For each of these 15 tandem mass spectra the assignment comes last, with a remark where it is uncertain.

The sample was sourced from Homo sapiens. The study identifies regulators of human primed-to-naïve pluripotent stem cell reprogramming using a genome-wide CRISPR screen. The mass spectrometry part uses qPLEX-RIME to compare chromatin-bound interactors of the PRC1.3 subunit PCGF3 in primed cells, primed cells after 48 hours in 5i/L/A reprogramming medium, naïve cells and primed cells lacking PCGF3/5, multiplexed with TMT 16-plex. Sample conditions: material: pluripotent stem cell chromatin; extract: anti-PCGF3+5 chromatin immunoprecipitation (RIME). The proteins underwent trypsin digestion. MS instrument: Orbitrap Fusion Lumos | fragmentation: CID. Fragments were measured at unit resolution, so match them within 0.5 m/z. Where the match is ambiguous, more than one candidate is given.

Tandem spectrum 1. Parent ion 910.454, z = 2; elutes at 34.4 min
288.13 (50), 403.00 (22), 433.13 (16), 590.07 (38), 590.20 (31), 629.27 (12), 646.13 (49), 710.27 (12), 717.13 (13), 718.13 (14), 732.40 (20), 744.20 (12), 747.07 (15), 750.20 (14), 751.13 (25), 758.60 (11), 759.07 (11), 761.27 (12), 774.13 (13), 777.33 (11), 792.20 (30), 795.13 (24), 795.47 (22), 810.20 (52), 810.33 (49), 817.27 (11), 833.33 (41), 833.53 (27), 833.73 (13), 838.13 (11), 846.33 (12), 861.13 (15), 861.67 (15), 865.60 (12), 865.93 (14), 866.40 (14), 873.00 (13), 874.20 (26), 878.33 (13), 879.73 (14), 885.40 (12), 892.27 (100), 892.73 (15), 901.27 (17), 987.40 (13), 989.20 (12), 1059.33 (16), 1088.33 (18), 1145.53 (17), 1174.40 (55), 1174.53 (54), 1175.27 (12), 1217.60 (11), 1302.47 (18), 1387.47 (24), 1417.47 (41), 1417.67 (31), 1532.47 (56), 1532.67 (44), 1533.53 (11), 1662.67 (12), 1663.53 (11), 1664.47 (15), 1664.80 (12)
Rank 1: (+304.21)-QGIETPEDQN(+0.98)DLR, probability 0.95
Modified residues: a TMTpro tag on the N-terminus and deamidation on N10 | Explained intensity: 34% | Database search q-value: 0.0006 | Source protein: Splicing factor 1 (SF1, Q15637)
Interpreted peaks: 288.13 -> y2; 403.00 -> y3; 646.13 -> y5; 761.27 -> y6; 987.40 -> y8; 1088.33 -> y9; 1217.60 -> y10; 1387.47 -> y12; 433.13 -> b1; 732.40 -> b4; 833.33 -> b5; 1059.33 -> b7; 1174.40 -> b8; 1302.47 -> b9; 1417.47 -> b10; 1532.47 -> b11; 744.20 -> y6-NH3; 901.27 -> precursor-H2O++

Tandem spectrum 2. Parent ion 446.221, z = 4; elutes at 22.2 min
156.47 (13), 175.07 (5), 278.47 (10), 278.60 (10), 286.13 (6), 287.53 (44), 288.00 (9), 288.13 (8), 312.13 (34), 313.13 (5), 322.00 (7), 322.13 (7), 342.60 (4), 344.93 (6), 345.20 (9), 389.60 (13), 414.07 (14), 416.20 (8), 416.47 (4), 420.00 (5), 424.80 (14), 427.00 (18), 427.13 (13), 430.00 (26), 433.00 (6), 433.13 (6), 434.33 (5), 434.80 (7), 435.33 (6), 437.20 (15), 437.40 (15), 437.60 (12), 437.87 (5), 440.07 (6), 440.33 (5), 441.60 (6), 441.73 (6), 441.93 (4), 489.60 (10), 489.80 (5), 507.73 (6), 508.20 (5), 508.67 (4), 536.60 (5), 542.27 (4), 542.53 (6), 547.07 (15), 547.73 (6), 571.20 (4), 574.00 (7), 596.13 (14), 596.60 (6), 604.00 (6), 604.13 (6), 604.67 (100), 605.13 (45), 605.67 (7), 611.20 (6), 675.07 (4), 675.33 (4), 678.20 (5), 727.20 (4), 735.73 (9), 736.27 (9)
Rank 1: (+304.21)-QQNRFN(+0.98)DFDHR, probability 0.80 or (+304.21)-QQN(+0.98)RFNDFDHR, probability 0.10 or (+304.21)-Q(+0.98)QNRFNDFDHR, probability 0.05
Source protein: SAFB-like transcription modulator (SLTM, Q9NWH9)
Interpreted peaks (best match): 175.07 -> y1; 312.13 -> y2; 156.47 -> y2++; 427.00 -> y3; 287.53 -> y4++; 345.20 -> y5++; 433.13 -> b1; 489.60 -> b5++; 547.07 -> b6++; 604.67 -> b7++; 736.27 -> b9++

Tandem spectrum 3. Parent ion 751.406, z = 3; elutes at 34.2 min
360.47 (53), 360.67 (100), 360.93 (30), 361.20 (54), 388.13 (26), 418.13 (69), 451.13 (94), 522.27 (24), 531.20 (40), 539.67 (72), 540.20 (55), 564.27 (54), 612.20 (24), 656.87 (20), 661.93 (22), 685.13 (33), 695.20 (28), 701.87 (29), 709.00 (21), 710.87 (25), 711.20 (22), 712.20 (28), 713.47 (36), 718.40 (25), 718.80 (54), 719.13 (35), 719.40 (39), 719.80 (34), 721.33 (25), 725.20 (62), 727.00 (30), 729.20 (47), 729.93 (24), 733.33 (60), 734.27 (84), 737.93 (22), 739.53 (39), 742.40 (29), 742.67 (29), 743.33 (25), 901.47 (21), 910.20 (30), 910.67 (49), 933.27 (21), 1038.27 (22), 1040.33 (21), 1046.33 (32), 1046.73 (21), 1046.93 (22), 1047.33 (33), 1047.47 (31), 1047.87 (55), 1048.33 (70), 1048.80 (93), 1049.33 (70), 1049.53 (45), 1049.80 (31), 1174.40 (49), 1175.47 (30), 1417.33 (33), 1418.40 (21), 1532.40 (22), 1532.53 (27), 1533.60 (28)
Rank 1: (+304.21)-QGIETPEDQN(+0.98)DLRK(+304.21), probability 0.50 or (+304.21)-Q(+0.98)GIETPEDQNDLRK(+304.21), probability 0.30 or (+304.21)-QGIETPEDQ(+0.98)NDLRK(+304.21), probability 0.05
Source protein: Splicing factor 1 (SF1, Q15637)
Interpreted peaks (best match): 451.13 -> y1; 360.93 -> y3++; 661.93 -> y8++; 710.87 -> y9++; 910.67 -> y13++; 1174.40 -> b8; 1532.53 -> b11; 701.87 -> y9-NH3++ or y9-H2O++; 901.47 -> b13++ or y13-H2O++; 1175.47 -> b8 isotope; 1533.60 -> b11 isotope

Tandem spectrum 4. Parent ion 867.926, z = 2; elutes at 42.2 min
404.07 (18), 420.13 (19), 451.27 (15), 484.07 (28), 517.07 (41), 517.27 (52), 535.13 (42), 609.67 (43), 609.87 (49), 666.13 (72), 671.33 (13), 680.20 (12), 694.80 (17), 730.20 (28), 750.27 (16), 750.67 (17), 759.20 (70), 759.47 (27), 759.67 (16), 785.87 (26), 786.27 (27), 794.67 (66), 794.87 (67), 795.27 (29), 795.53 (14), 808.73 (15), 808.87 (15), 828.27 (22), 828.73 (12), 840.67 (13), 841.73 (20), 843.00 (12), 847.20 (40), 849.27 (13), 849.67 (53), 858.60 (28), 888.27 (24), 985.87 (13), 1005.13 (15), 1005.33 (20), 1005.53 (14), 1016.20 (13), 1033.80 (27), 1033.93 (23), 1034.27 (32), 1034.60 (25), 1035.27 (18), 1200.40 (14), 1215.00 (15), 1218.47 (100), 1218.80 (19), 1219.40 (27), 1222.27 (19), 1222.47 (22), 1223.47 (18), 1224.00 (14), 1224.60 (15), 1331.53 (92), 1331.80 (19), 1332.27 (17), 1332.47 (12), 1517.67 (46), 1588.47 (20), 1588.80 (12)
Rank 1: (+304.21)-DDPSQSANVLGEAQ, probability 0.99
Modified residues: a TMTpro tag on the N-terminus | Explained intensity: 29% | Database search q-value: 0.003 | Source protein: Immunoglobulin G-binding protein A (spa, P38507) | Cleavage: one end was not made by the enzyme
Interpreted peaks: 404.07 -> y4; 517.27 -> y5; 730.20 -> y7; 888.27 -> y9; 420.13 -> b1; 535.13 -> b2; 847.20 -> b5; 1005.33 -> b7; 1218.47 -> b9; 1331.53 -> b10; 1517.67 -> b12; 1588.80 -> b13; 1200.40 -> y12 or b9-H2O

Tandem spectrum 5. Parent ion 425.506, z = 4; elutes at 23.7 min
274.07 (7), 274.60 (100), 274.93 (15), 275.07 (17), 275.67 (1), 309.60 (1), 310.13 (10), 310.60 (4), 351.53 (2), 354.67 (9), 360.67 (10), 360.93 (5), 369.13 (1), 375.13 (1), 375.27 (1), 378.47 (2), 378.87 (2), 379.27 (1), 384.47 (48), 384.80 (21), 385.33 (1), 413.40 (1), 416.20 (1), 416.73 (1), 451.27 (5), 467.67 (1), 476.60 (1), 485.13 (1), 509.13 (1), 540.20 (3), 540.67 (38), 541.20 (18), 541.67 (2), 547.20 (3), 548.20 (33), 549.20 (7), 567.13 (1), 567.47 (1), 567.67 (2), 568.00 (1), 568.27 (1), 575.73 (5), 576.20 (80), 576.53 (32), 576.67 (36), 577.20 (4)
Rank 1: not identified

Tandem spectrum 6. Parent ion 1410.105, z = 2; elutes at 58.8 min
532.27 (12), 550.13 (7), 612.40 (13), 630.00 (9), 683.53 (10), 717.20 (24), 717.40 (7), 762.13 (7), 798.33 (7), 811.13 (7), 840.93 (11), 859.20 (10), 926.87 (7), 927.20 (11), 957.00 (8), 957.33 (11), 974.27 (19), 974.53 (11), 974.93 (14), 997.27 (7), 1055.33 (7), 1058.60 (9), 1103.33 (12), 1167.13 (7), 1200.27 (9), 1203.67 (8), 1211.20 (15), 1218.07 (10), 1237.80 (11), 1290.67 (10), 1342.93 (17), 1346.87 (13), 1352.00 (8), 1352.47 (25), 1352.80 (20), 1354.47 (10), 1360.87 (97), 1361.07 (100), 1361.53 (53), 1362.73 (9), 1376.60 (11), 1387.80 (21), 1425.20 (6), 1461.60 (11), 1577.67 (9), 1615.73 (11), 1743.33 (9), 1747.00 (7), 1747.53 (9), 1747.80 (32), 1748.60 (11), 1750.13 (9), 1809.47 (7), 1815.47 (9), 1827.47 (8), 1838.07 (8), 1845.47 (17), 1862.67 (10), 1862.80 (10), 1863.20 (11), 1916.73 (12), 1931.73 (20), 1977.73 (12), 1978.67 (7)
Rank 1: (+304.21)-SAS(+79.97)PDDDLGSSNWEAADLGNEER, probability 0.70 or (+304.21)-S(+79.97)ASPDDDLGSSNWEAADLGNEER, probability 0.20
Source protein: Small acidic protein (SMAP, O00193)
Interpreted peaks (best match): 717.20 -> y6; 1103.33 -> y10; 1577.67 -> y14; 1747.80 -> y16; 1862.67 -> y17; 1977.73 -> y18; 630.00 -> b3; 957.33 -> b6; 1916.73 -> b15; 532.27 -> b3-H3PO4; 612.40 -> b3-H2O; 859.20 -> b6-H3PO4; 1055.33 -> b7-NH3; 974.27 -> y9 or b7-H3PO4; 1361.07 -> precursor-H3PO4++; 1748.60 -> y16 isotope; 1978.67 -> y18 isotope

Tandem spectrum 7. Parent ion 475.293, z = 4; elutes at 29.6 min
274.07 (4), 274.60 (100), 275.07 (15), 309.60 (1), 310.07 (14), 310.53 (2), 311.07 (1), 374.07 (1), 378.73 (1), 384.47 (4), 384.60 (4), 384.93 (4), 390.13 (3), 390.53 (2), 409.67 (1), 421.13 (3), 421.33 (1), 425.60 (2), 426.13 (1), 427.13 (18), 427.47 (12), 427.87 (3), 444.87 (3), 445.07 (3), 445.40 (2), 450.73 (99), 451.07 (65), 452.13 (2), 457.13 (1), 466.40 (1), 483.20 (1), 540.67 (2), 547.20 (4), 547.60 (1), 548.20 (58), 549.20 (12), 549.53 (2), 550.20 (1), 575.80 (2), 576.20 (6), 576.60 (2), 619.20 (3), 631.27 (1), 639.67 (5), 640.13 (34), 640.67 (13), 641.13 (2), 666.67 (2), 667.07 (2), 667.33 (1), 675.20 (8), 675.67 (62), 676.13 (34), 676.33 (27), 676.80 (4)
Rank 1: (+304.21)-K(+304.21)LN(+0.98)DAQAPK(+304.21), probability 0.90
Modified residues: a TMTpro tag on the N-terminus, a TMTpro tag on K1, deamidation on N3 and a TMTpro tag on K9 | Explained intensity: 52% | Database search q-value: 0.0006 | Source protein: Immunoglobulin G-binding protein A (spa, P38507)
Interpreted peaks: 451.07 -> y1; 548.20 -> y2; 274.60 -> y2++; 310.07 -> y3++; 640.13 -> b6++; 675.67 -> b7++; 452.13 -> y1 isotope; 549.20 -> y2 isotope

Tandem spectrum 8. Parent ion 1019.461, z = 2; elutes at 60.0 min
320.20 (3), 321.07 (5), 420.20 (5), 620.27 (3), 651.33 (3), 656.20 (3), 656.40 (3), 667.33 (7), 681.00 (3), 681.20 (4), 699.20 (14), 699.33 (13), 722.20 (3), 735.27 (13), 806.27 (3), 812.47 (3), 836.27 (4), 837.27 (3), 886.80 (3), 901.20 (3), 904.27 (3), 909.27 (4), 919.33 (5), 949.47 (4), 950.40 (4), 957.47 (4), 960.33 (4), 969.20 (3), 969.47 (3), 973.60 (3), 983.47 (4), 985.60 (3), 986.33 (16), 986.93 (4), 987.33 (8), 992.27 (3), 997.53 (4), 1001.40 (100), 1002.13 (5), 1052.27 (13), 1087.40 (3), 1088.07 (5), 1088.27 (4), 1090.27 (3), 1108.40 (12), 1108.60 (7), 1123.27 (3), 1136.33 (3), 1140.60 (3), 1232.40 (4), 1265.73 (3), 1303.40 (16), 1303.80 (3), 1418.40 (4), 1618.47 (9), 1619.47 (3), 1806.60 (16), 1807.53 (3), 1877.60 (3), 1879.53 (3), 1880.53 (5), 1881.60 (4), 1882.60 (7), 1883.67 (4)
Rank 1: (+304.21)-DAEDAMDAMDGAVLD(-18.01)GR, probability 0.30 or (+304.21)-DAEDAMDAMD(-18.01)GAVLDGR, probability 0.10
Interpreted peaks (best match): 986.33 -> y10; 1232.40 -> y12; 1303.40 -> y13; 1418.40 -> y14; 1618.47 -> y16; 420.20 -> b1; 620.27 -> b3; 735.27 -> b4; 806.27 -> b5; 1052.27 -> b7; 1123.27 -> b8; 1806.60 -> b15; 919.33 -> b6-H2O; 909.27 -> a6; 1619.47 -> y16 isotope; 1807.53 -> b15 isotope

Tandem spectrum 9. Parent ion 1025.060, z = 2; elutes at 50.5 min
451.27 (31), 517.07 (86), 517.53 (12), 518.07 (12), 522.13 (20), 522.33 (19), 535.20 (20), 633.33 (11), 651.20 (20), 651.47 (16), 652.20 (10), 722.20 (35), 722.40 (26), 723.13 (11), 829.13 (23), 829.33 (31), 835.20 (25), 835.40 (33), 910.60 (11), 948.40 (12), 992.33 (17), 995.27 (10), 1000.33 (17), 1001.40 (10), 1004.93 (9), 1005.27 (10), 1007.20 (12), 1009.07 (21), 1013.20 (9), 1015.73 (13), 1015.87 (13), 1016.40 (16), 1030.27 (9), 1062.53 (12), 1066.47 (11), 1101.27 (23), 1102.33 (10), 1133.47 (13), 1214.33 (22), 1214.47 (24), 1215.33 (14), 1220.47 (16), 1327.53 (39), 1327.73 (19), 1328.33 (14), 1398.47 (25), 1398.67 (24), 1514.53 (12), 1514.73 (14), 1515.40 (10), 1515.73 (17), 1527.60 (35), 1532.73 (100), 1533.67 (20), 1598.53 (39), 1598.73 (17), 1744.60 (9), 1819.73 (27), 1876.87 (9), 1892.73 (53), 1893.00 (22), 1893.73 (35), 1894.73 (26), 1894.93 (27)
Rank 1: (+304.21)-DDPS(-18.01)QSANLLAEAK(+304.21), probability 0.40 or (+304.21)-DD(-18.01)PSQSANLLAEAK(+304.21), probability 0.20 or (+304.21)-D(-18.01)DPSQSANLLAEAK(+304.21), probability 0.20
Source protein: Immunoglobulin G-binding protein A (spa, P38507)
Interpreted peaks (best match): 451.27 -> y1; 522.13 -> y2; 651.20 -> y3; 722.20 -> y4; 835.40 -> y5; 948.40 -> y6; 1062.53 -> y7; 1133.47 -> y8; 1220.47 -> y9; 1514.73 -> y12; 535.20 -> b2; 829.33 -> b5; 1101.27 -> b8; 1214.47 -> b9; 1327.53 -> b10; 1398.47 -> b11; 1527.60 -> b12; 1598.53 -> b13; 633.33 -> y3-H2O; 517.07 -> b2-H2O; 1015.73 -> precursor-H2O++; 1102.33 -> b8 isotope; 1215.33 -> b9 isotope

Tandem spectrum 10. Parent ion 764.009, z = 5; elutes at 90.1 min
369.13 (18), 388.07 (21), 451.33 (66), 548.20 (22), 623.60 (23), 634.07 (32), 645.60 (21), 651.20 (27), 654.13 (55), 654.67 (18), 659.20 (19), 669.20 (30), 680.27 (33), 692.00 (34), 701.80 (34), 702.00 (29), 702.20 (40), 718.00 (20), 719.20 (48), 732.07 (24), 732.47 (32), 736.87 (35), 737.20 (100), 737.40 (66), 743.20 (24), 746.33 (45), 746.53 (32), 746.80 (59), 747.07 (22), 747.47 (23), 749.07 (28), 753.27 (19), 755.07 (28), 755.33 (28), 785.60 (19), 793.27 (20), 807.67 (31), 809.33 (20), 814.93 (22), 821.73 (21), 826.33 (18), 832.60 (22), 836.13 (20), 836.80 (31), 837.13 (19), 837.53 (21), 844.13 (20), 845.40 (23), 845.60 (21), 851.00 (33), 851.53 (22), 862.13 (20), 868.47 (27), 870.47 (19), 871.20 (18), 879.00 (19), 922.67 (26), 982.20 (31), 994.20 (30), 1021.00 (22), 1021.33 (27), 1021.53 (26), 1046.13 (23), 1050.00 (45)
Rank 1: (+304.21)-NYSPYYNTIDDLK(+304.21)DQIVDLTVGNN(+0.98)K(+304.21), probability 0.45 or (+304.21)-NYSPYYNTIDDLK(+304.21)DQIVDLTVGN(+0.98)NK(+304.21), probability 0.20
Interpreted peaks (best match): 451.33 -> y1; 680.27 -> y3; 737.20 -> y4; 1050.00 -> y22+++; 669.20 -> b3; 651.20 -> b3-H2O

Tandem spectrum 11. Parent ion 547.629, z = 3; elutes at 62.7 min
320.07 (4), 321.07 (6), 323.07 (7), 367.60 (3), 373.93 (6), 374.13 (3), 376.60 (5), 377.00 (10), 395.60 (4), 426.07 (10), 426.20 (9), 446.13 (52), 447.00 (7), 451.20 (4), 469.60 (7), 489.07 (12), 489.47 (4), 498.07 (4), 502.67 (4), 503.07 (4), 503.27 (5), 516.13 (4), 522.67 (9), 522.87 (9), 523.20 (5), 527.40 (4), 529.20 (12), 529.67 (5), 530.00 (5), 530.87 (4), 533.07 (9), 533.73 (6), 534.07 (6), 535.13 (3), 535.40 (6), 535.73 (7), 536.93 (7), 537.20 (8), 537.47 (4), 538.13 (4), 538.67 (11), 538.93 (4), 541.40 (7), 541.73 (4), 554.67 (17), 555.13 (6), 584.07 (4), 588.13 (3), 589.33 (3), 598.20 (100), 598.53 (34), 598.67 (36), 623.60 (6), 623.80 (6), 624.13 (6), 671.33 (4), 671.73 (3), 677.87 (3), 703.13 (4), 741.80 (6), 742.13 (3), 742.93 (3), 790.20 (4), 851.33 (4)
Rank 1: (+304.21)-NFWVSGLSS(-18.01)TTR, probability 0.50 or (+304.21)-NFWVSGLS(-18.01)STTR, probability 0.15 or (+304.21)-NFWVSGLSST(-18.01)TR, probability 0.10 or (+304.21)-NFWVSGLSSTT(-18.01)R, probability 0.10
Source protein: Scaffold attachment factor B1 (SAFB, Q15424)
Interpreted peaks (best match): 377.00 -> y3; 446.13 -> y4; 533.07 -> y5; 703.13 -> y7; 790.20 -> y8; 538.67 -> y10++; 851.33 -> b4; 426.07 -> b4++; 554.67 -> b7++; 598.20 -> b8++; 529.20 -> y10-H2O++; 489.07 -> b6-H2O++; 447.00 -> y4 isotope

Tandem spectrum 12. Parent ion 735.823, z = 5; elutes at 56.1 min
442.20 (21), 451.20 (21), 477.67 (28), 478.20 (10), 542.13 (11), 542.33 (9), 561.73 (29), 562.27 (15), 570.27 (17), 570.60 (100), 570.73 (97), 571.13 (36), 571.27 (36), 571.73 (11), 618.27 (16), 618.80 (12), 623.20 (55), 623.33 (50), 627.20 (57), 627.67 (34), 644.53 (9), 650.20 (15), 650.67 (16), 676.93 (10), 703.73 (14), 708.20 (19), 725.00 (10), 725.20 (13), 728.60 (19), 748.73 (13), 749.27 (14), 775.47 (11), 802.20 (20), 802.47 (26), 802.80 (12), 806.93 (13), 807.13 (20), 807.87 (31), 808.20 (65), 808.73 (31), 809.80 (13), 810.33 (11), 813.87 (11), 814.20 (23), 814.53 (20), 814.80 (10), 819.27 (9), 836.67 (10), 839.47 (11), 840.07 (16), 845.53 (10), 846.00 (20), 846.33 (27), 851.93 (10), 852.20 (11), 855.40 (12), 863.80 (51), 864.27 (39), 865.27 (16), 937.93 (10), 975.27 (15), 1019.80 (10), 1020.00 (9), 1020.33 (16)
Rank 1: (+304.21)-NGFIQSLK(+304.21)DDPSQST(-18.01)NVLGEAK(+304.21)K(+304.21), probability 0.40 or (+304.21)-NGFIQSLK(+304.21)DDPSQS(-18.01)TNVLGEAK(+304.21)K(+304.21), probability 0.20 or (+304.21)-NGFIQSLK(+304.21)DDPSQSTNVLGE(-18.01)AK(+304.21)K(+304.21), probability 0.15
Interpreted peaks (best match): 451.20 -> y1; 570.73 -> y5++; 975.27 -> y13++; 623.20 -> b3; 863.80 -> b10++; 1020.00 -> b13++; 846.33 -> b5-H2O

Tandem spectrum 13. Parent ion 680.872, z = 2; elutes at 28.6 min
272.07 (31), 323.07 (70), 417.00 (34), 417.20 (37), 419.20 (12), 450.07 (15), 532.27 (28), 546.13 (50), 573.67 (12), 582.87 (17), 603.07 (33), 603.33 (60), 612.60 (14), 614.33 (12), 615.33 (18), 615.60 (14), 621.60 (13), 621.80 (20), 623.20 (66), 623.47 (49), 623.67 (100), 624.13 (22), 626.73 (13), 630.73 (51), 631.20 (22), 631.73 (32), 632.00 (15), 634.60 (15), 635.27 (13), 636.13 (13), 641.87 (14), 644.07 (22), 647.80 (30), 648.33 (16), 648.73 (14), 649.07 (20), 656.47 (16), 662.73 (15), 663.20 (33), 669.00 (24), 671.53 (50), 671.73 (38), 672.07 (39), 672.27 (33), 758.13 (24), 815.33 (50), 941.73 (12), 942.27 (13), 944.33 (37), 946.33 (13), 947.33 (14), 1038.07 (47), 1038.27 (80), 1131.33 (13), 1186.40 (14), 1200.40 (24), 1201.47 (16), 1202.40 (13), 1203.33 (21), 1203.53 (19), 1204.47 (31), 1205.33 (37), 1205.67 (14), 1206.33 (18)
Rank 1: (+304.21)-NLAPDEK(+114.03)R, probability 0.90
Modified residues: a TMTpro tag on the N-terminus and glutarylation on K7 | Explained intensity: 22% | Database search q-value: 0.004 | Source protein: Luc7-like protein 3 (LUC7L3, O95232)
Interpreted peaks: 417.20 -> y2; 546.13 -> y3; 758.13 -> y5; 942.27 -> y7; 419.20 -> b1; 532.27 -> b2; 603.33 -> b3; 815.33 -> b5; 944.33 -> b6; 1186.40 -> b7; 644.07 -> y4-NH3; 671.53 -> precursor-H2O++

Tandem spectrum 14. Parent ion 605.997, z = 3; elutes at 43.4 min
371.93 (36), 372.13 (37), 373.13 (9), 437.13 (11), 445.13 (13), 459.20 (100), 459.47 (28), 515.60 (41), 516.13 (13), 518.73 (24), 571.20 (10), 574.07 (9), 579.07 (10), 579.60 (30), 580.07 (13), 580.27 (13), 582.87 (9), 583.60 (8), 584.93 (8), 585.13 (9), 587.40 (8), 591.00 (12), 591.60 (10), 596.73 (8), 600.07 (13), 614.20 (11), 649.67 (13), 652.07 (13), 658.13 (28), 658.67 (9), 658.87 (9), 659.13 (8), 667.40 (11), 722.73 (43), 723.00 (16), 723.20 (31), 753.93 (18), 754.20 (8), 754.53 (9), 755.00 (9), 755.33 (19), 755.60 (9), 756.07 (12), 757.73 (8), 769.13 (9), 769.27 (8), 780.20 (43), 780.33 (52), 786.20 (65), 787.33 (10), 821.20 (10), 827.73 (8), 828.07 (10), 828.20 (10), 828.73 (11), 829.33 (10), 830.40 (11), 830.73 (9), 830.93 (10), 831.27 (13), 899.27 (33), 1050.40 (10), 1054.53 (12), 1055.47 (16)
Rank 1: (+304.21)-SIFQHIQSAQS(-18.01)QR, probability 0.85
Modified residues: a TMTpro tag on the N-terminus and dehydration on S11 | Explained intensity: 46% | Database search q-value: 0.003 | Source protein: Thyroid hormone receptor-associated protein 3 (THRAP3, Q9Y2W1)
Interpreted peaks: 372.13 -> y3; 571.20 -> y5; 658.13 -> y6; 786.20 -> y7; 899.27 -> y8; 518.73 -> y9++; 582.87 -> y10++; 780.33 -> b4; 459.20 -> b5++; 515.60 -> b6++; 579.60 -> b7++; 658.67 -> b9++; 722.73 -> b10++; 821.20 -> b12++; 600.07 -> precursor-H2O+++; 373.13 -> y3 isotope; 787.33 -> y7 isotope

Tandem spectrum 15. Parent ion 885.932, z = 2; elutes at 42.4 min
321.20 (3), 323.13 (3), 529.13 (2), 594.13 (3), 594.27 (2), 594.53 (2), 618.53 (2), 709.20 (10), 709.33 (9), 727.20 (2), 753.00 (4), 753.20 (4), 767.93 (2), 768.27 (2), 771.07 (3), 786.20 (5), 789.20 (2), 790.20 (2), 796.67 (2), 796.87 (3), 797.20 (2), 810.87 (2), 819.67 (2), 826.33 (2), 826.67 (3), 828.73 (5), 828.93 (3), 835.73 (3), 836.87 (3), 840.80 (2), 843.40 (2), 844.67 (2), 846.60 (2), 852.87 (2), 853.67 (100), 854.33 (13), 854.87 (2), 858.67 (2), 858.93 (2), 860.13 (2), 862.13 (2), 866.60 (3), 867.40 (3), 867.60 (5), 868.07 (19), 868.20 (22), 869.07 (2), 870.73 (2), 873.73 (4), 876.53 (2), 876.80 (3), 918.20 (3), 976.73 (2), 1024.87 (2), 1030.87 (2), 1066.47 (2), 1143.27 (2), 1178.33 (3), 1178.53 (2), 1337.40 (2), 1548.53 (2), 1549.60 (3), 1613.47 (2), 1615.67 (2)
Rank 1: not identified